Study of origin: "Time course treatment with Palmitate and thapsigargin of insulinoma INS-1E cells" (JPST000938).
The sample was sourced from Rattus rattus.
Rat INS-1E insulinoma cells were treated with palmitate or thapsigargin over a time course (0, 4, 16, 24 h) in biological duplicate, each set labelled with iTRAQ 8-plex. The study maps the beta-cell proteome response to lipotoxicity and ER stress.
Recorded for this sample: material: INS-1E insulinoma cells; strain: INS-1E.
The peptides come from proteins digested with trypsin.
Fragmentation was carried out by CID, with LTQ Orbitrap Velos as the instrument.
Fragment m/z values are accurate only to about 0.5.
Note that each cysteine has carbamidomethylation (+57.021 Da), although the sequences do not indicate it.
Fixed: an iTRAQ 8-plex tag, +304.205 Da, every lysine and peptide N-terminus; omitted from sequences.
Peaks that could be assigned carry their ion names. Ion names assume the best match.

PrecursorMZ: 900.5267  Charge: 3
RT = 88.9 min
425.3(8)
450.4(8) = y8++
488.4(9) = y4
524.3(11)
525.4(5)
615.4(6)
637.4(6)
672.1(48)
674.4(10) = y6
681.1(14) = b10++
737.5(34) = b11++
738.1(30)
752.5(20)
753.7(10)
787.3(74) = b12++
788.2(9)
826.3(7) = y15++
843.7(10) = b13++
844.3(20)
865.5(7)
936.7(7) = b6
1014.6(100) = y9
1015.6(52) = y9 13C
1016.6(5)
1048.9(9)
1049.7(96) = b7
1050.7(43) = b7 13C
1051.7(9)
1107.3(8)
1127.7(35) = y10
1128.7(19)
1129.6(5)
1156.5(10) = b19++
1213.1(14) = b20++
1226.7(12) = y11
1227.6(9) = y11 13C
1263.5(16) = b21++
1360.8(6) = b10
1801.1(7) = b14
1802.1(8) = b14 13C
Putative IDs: {"LYGIQGIPTLIVLDPQGEVITR": "90%"}
Calculated mass: 2698.5576 Da | Backbone bonds with an ion: 12 of 21 | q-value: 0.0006 | Observed mass: 2698.558 Da | Order taken from the database: L1-G6, P8-L10, P15-Q16, G17-E18